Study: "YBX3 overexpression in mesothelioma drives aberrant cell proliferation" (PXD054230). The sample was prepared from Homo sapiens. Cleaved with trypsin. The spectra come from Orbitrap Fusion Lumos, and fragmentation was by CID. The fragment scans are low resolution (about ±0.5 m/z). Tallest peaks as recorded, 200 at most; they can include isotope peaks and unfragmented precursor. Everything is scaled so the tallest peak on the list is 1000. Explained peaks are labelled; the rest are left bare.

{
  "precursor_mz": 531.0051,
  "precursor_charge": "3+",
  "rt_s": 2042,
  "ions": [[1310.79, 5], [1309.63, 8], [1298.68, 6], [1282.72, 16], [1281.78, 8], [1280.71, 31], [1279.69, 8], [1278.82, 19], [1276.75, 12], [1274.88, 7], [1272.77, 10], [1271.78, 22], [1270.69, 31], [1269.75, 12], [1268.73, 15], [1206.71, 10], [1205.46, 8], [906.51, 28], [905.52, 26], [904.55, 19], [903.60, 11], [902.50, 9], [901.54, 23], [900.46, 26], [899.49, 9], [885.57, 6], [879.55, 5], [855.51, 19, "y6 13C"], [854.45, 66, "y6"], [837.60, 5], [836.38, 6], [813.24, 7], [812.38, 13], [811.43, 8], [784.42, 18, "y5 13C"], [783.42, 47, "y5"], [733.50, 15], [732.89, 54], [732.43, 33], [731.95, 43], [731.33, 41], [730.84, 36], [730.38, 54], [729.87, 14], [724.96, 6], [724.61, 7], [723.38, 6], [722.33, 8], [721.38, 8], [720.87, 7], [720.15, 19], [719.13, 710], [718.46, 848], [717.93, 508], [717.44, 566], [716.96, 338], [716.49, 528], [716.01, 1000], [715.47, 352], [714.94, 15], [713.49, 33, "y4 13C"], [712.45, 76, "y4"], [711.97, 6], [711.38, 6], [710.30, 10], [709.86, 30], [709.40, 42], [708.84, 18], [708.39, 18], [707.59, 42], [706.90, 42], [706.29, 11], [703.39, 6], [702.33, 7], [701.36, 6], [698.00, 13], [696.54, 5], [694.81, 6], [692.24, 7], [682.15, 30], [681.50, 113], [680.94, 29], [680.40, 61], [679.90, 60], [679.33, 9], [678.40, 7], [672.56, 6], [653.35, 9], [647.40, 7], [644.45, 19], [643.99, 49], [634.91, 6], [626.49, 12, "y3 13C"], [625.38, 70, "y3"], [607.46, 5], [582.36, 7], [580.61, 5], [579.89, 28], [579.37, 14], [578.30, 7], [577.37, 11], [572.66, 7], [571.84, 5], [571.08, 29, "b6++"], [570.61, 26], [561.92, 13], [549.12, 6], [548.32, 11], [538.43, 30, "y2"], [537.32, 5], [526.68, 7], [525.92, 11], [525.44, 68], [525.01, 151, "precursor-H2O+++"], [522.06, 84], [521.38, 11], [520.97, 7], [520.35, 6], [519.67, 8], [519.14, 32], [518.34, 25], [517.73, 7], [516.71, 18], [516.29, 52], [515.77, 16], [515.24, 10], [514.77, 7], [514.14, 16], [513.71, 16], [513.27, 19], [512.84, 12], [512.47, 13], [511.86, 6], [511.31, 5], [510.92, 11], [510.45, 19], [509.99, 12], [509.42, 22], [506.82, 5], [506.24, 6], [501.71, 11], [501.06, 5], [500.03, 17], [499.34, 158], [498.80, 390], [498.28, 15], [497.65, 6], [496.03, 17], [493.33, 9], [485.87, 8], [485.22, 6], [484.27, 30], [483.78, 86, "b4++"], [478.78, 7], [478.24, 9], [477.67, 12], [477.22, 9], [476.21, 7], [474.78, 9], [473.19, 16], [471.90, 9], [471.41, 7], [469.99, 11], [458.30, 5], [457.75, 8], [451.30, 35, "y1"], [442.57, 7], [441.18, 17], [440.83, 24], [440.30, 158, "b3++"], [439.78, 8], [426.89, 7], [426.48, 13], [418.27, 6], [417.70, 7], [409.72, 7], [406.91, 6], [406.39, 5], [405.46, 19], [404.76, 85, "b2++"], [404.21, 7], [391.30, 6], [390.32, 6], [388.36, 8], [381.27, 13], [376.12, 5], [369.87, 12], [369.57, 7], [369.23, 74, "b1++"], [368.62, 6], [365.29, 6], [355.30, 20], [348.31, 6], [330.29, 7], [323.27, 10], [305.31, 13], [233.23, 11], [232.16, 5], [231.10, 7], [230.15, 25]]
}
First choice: [TMTpro]-K[TMTpro]AASSSK[TMTpro]
Estimated probability: 0.90
Other contenders: none found
PTMs: a TMTpro tag on the N-terminus, a TMTpro tag on K1 and a TMTpro tag on K7
Precursor error: +0.8 ppm
Explained intensity: 11%
Cleavages seen: 6 of 6
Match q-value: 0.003
Neutral mass: 1589.993 Da